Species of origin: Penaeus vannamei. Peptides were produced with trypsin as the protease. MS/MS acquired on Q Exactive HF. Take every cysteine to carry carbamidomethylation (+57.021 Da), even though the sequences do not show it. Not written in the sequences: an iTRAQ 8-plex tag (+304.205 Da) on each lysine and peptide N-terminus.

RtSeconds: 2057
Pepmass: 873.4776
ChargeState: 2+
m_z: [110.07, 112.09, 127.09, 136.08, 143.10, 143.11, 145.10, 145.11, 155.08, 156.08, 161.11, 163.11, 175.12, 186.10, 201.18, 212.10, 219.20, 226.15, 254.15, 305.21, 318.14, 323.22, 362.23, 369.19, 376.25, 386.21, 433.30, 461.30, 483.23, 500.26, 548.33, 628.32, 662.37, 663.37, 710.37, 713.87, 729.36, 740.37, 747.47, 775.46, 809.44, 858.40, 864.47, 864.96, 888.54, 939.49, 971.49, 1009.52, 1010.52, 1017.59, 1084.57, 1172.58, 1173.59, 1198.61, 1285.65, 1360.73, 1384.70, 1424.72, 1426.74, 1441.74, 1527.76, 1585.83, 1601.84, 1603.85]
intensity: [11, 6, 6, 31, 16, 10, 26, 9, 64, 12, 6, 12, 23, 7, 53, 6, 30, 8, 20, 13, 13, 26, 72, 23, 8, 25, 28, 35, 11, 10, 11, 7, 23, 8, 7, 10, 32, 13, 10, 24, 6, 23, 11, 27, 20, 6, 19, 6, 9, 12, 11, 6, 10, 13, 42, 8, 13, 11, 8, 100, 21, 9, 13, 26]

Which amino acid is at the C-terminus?
Arginine, i.e. R.

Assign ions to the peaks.
362.23 [b1], 1285.65 [y11], 461.30 [b2], 729.36 [y6], 433.30 [a2], 864.96 [parent-NH3^2], 386.21 [y3], 775.46 [b5], 369.19 [y3-NH3], 175.12 [y1], 858.40 [y7], 662.37 [b4], 888.54 [b6], 971.49 [y8], 1384.70 [y12], 1198.61 [y10], 305.21 [whole tag], 1017.59 [b7], 864.47 [parent-H2O^2], 1084.57 [y9], 483.23 [y4-NH3], 548.33 [b3], 500.26 [y4], 747.47 [a5], 1360.73 [b10], 628.32 [y5], 112.09 [R-NH3 immonium], 212.10 [NP internal]

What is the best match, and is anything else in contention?
1. GVSNLIETQNPNR, 0.99

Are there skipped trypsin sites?
None were missed.

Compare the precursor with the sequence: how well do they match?
The calculated m/z comes out at 873.4760, for an error of +1.8 ppm.

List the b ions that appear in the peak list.
b1, b2, b3, b4, b5, b6, b7 and b10.